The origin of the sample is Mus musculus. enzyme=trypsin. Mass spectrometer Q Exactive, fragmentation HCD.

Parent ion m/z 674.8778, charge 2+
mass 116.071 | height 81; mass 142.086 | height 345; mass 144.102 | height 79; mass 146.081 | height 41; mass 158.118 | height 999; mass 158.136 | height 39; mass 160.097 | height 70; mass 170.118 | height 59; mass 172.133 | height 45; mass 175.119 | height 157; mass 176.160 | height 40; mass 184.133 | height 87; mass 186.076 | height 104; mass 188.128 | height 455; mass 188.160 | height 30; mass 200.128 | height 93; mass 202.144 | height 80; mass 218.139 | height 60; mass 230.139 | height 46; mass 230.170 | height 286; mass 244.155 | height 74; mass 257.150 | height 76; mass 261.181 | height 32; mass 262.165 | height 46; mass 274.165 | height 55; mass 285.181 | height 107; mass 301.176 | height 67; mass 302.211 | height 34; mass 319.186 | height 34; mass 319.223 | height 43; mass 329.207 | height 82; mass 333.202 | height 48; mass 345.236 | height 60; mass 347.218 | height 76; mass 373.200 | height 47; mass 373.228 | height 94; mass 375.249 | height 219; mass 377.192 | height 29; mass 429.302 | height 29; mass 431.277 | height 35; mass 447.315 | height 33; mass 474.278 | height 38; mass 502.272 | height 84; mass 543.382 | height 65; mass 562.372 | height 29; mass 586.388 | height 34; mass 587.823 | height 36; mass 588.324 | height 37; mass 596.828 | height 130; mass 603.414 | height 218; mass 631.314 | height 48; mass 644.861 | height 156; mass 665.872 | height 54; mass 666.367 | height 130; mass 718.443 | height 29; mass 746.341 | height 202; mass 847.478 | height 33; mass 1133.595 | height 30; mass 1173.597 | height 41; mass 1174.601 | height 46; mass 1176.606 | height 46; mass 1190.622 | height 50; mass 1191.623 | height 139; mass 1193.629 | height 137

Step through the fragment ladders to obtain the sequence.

At charge 2+, a precursor m/z of 674.8778 gives a neutral mass of 1347.741 Da.

The y ladder begins at 19.018 (water plus a proton) and is read from the C-terminus:
y1 175.119: +156.101 = R
y3 603.414: +428.295 = possibly A + K(+229.16) (order not shown)
y4 718.443: +115.029 = D
y5 847.478: +129.035 = E
The gap from the last y ion to the whole peptide (MH+) is 501.27, which corresponds to residues left unassigned

The b series goes from the N-terminus, and its starting value is a proton (1.007):
b1 373.228: +372.221 = E(+14.02) with the terminal +229.16
b2 502.272: +129.044 = E
b3 631.314: +129.042 = E
b4 746.341: +115.027 = D
End of the b ladder to MH+ - H2O: 584.40 = residues left unassigned

These singly charged ions give only part of the sequence: [TMT6plex]-E[Methyl]EED[428.295]R.

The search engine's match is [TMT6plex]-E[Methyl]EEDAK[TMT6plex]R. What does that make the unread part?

Gap 428.295 -> AK[TMT6plex] (428.295)
Total: 1347.740 Da calculated, 1347.741 Da from the precursor.

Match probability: 0.85
Explained peaks: y1 = 175.119 | whole tag = 230.170 | a1 = 345.236 | b1 = 373.228 | a2 = 474.278 | b2 = 502.272 | y3-NH3 = 586.388 | b6 2+ = 587.823 | b6 2+ isotope = 588.324 | y3 = 603.414 | b3 = 631.314 | parent-H2O 2+ = 665.872 | parent-NH3 2+ = 666.367 | y4 = 718.443 | b4 = 746.341 | y5 = 847.478